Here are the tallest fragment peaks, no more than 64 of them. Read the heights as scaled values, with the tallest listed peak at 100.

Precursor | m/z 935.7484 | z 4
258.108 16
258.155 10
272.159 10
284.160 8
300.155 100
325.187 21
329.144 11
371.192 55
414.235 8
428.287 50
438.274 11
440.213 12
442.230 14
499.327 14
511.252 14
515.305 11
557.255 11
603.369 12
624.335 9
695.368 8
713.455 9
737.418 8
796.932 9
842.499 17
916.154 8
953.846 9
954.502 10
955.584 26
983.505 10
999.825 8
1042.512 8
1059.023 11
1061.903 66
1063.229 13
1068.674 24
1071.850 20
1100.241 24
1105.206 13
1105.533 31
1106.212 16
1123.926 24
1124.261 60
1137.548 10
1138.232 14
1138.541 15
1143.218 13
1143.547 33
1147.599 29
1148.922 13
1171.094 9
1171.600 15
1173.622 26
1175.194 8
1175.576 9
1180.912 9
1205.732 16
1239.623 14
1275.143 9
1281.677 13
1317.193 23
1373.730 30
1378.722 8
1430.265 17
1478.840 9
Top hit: DALAADPNLILATDPDREGEAISWHLLETLAPALK
Certainty: fairly confident
Other candidates: -
Monoisotopic mass: 3738.9469 Da
Mass error: +4.7 ppm
Matched intensity: 65%
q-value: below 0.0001
Protein's organism: Paracoccus denitrificans
Peak labels:
428.287 y4
499.327 y5
713.455 y7
842.499 y8
955.584 y9
1068.674 y10
1205.732 y11
603.369 y11^2
1478.840 y13
1173.622 y21^2
1281.677 y23^2
1317.193 y24^2
1373.730 y25^2
916.154 y25^3
1430.265 y26^2
953.846 y26^3
1061.903 y29^3
1100.241 y30^3
1123.926 y31^3
1147.599 y32^3
300.155 b3
371.192 b4
442.230 b5
557.255 b6
272.159 a3
414.235 a5
258.108 int. AAD
325.187 int. PNL
438.274 int. PNLI
440.213 int. DPNL
1124.261 y31^3 iso1

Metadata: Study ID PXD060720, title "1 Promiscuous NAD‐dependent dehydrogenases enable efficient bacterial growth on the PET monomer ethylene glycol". The sample comes from Paracoccus denitrificans SD1. The sample: material: cells. Proteolysis: trypsin. Fragmentation: HCD; instrument: Orbitrap Exploris 480.